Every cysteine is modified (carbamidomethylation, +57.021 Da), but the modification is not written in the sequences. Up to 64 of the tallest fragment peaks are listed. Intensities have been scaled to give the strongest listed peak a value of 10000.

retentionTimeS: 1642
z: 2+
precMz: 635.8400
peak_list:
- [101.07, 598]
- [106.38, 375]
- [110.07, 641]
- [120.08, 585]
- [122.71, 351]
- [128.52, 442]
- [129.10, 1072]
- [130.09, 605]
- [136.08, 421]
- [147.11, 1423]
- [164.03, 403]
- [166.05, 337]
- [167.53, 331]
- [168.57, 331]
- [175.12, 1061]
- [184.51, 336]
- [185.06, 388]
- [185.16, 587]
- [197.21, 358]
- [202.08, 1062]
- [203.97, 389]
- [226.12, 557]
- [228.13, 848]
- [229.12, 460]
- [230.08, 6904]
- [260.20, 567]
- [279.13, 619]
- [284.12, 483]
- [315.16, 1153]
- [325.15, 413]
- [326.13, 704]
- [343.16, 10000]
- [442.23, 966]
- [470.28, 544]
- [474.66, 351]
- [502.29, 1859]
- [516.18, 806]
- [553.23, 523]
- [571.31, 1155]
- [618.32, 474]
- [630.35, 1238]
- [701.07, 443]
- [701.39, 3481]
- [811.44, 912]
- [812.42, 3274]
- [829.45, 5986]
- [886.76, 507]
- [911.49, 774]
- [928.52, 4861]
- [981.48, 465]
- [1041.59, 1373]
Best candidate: NDLVQAQNQLK [0.99]
Calculated monoisotopic mass: 1269.6677 Da; Backbone bonds with an ion: 8 of 10; Source protein: Major antigen-like (LOC116302483, A0A6P8IMP2); Position in protein: 1123-1133; Measured neutral mass: 1269.665 Da; Residues the ladder does not order: N1-D2, N8-Q9
Matched peaks: 101.07 -> Imm-Q, 129.10 -> y1-H2O, 130.09 -> y1-NH3, 147.11 -> y1, 202.08 -> a2, 228.13 -> int. VQ, 229.12 -> int. DL, 230.08 -> b2, 260.20 -> y2, 315.16 -> a3, 325.15 -> b3-H2O, 326.13 -> b3-NH3, 343.16 -> b3, 442.23 -> b4, 502.29 -> y4, 630.35 -> y5, 701.39 -> y6, 812.42 -> y7-NH3, 829.45 -> y7, 911.49 -> y8-NH3, 928.52 -> y8, 1041.59 -> y9

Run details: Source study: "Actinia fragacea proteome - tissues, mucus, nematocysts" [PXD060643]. The sample material stems from Actinia fragacea. Sample conditions: extract: SDT buffer protein extract, trypsin digest. The digestion used trypsin. The instrument in this experiment was Q Exactive HF.